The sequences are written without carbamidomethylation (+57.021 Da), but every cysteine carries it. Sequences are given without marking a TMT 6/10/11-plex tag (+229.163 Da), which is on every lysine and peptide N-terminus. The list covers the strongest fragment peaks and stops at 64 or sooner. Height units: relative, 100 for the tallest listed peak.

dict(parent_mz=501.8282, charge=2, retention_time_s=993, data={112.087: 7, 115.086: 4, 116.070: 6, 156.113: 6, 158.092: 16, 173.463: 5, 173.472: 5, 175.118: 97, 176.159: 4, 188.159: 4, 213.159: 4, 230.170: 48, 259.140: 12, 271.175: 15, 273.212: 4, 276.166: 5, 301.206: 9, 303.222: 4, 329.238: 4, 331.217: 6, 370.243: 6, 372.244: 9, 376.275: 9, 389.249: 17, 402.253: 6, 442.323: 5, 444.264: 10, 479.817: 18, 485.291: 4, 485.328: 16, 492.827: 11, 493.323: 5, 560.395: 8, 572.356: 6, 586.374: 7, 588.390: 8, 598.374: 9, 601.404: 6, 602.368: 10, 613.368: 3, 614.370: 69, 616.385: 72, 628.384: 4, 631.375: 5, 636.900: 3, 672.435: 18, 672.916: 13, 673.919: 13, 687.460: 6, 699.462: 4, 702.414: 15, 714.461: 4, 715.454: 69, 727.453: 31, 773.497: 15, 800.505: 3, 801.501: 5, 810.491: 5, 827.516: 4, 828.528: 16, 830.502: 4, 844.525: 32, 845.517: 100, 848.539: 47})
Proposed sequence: TATIVLR
Probability correct: 90%
Calculated mass: 1001.6436 Da
Bond coverage: 5 of 6
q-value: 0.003
Taxon: Chaetomium thermophilum
Precursor neutral mass: 1001.642 Da
Residues whose order the peaks leave open: T3-I4
Ion assignments:
175.12	y1
601.40	y5
301.21	y5 2+
672.44	y6
331.22	b1
402.25	b2
616.39	b4
715.45	b5
158.09	y1-NH3
271.18	y2-NH3
370.24	y3-NH3
485.29	b3-H2O
598.37	b4-H2O
303.22	a1
588.39	a4
687.46	a5
492.83	precursor-H2O 2+
112.09	Imm-R-NH3
230.17	whole tag

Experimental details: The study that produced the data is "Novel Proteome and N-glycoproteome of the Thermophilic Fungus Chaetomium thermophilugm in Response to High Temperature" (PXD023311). The sample originates from Thermochaetoides thermophila. Sample conditions: strain: CGMCC 3.17990; material: mycelium; medium: CCM medium; time: 3 days growth; temperature: 30, 50 and 55 °C mixed in one TMT set; fraction: 7. The peptides result from digestion with trypsin. Precursors were fragmented using HCD; instrument: Q Exactive Plus.